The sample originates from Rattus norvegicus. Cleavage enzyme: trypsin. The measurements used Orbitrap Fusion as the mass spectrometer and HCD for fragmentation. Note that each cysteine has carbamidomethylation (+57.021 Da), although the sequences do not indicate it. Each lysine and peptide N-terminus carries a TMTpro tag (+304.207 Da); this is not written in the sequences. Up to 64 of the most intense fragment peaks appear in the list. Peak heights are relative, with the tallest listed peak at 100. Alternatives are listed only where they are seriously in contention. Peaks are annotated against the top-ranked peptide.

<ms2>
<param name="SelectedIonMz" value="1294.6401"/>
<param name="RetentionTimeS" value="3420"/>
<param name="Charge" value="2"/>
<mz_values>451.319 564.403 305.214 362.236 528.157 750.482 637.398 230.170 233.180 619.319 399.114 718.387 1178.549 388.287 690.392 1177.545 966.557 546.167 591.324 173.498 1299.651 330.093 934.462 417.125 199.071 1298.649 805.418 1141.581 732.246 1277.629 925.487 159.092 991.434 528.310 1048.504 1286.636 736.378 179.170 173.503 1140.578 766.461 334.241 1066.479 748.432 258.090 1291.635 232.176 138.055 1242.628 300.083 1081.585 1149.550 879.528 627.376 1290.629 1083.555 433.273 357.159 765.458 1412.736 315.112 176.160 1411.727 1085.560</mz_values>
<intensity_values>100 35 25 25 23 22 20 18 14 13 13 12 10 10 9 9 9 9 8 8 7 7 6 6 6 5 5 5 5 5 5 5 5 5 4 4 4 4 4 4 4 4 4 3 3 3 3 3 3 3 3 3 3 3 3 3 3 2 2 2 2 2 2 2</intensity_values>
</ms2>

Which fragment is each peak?
451.319 = y1, 637.398 = y2, 765.458 = y3, 925.487 = y4, 1083.555 = y6, 1140.578 = y7, 1298.649 = y9, 1411.727 = y10, 362.236 = b1, 619.319 = b3, 718.387 = b4, 805.418 = b5, 934.462 = b6, 1048.504 = b7, 1177.545 = b8, 1290.629 = b9, 748.432 = y3-NH3, 334.241 = a1, 591.324 = a3, 690.392 = a4, 1149.550 = a8, 258.090 = int(PC), 357.159 = int(PCV), 159.092 = Imm-W, 305.214 = intact tag, 1141.581 = y7+i, 1178.549 = b8+i, 1291.635 = b9+i, 1299.651 = y9+i, 1412.736 = y10+i

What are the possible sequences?
GPCVSENEIGTGGTCQWK (0.99)

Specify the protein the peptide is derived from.
Protein transport protein SEC23 (Sec23a, F7F6X6), residues 430 to 447.

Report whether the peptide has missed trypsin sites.
No missed cleavages.